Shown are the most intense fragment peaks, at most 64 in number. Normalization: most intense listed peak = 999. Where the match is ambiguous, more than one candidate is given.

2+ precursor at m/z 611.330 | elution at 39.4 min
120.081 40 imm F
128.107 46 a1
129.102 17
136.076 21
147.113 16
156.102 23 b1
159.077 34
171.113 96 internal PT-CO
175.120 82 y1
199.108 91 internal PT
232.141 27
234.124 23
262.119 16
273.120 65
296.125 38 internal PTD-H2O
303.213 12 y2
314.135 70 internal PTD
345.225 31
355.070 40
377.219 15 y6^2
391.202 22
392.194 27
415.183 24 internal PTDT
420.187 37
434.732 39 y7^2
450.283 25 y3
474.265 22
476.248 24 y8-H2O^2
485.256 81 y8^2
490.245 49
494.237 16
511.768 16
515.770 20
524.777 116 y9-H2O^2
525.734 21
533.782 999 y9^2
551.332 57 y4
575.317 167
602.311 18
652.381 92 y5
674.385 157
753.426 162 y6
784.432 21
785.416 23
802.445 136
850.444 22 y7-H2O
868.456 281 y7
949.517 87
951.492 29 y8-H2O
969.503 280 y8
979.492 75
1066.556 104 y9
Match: [+42.0106]-LPTDTTTFKR (very high)
Calculated mass: 1220.6401 Da
Backbone bonds with an ion: 9 of 9
Protein match: Renin (REN, P00797)
Protein positions: 24-33
Organism: Homo sapiens
Observed mass: 1220.645 Da
Stretches of unproven order: none

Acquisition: Species sampled: Homo sapiens. Frag. method: HCD.